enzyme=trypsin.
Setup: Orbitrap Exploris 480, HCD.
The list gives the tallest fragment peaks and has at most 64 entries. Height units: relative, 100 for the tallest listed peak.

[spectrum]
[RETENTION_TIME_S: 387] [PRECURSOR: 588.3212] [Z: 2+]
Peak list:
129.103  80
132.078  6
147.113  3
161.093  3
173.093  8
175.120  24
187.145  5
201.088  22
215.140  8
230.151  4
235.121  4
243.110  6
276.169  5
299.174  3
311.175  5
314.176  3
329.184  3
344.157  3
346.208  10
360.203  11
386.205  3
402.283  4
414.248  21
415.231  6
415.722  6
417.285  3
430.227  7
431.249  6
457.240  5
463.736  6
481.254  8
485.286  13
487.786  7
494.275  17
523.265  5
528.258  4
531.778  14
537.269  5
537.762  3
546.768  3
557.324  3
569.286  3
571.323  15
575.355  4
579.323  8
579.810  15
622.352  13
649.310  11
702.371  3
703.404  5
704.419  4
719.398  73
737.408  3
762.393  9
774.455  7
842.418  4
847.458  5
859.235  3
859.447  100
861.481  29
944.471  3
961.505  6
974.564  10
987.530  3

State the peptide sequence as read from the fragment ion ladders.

Precursor m/z 588.3212, charge 2+, neutral mass 1174.628 Da.

We read the y series from the C-terminus, starting from water plus a proton (19.018):
y1 175.120: +156.102 = R
y 414.248: +239.128 = an unresolved gap
y 485.286: +71.038 = A
y 622.352: +137.066 = H
y 719.398: +97.046 = P
y 847.458: +128.060 = Q
y 961.505: +114.047 = N
From the final y ion to the whole peptide (MH+): 214.13 = a gap (could be L/I + T, in either order)

The b series goes from the N-terminus, and its starting value is a proton (1.007):
b2 215.140: +214.133 = a gap (could be L/I + T, in either order)
b3 329.184: +114.044 = N
b4 457.240: +128.056 = Q
b 762.393: +305.153 = an unresolved gap
b 859.447: +97.054 = P
What remains between the final b ion and the whole peptide (MH+, less water)? 298.18 = an unresolved gap

Joining the ladders at b 859.447 and y 175.120: 142.08 = perhaps A + A

Combined: <gap 214.133>NQPHAP<gap 142.08>R. These steps give only the mass of each gap.

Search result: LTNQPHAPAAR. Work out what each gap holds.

214.133 Da is LT, whose residues add up to 214.132.
142.08 Da is AA, whose residues add up to 142.074.
Calculated mass 1174.621 Da; observed 1174.628 Da.

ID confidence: near certain
Ion assignments: [(175.120, "y1"), (414.248, "y4"), (485.286, "y5"), (622.352, "y6"), (719.398, "y7"), (360.203, "y7^2+"), (847.458, "y8"), (961.505, "y9"), (481.254, "y9^2+"), (531.778, "y10^2+"), (215.140, "b2"), (329.184, "b3"), (457.240, "b4"), (762.393, "b7"), (859.447, "b8"), (430.227, "b8^2+"), (702.371, "y7-NH3"), (415.722, "y8-NH3^2+"), (944.471, "y9-NH3"), (523.265, "y10-NH3^2+"), (311.175, "b3-H2O"), (537.269, "b5-NH3"), (842.418, "b8-NH3"), (187.145, "a2"), (579.810, "precursor-NH3^2+"), (235.121, "PH internal"), (243.110, "NQ internal"), (344.157, "TNQ internal")]